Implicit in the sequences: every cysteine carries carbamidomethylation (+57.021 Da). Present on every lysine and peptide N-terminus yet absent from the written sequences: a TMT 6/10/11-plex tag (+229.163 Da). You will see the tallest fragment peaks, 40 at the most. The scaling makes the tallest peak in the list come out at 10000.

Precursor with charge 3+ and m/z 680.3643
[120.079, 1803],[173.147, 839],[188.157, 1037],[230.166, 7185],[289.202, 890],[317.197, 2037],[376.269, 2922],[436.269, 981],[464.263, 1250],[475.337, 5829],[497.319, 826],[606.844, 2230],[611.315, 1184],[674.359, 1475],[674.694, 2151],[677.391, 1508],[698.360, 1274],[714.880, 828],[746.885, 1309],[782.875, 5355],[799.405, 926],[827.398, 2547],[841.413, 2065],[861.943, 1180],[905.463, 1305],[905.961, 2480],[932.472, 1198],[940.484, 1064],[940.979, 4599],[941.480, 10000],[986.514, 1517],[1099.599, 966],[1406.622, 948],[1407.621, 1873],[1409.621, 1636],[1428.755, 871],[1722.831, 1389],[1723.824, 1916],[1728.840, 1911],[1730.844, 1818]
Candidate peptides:
  SFFSEIISSISDVK plus a sodium ion in place of a proton (+21.982 Da), site not determined, probability 90%
Precursor neutral mass: 2038.071 Da
Annotation: 230.166 (tag ion); 475.337 (y2); 376.269 (y1); 827.398 (b5); 606.844 (y9(2+)); 674.694 (precursor-17(3+)); 317.197 (b1); 120.079 (Imm-F); 986.514 (y7); 674.359 (precursor-18(3+)); 698.360 (b4); 464.263 (b2); 861.943 (y13(2+)); 940.484 (b6); 436.269 (a2); 1099.599 (y8); 799.405 (a5); 289.202 (a1); 1428.755 (y11); 714.880 (y11(2+))

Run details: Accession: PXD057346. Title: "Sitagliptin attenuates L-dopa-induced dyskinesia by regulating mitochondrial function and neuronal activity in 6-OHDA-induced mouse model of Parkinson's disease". The specimen is from Mus musculus. Experimental condition: run type: fraction series; material: striatum; mixed conditions: vehicle + L-dopa and sitagliptin + L-dopa; fraction: fraction 03. Digested with trypsin. Fragment spectra were generated by HCD and measured on Orbitrap Exploris 240.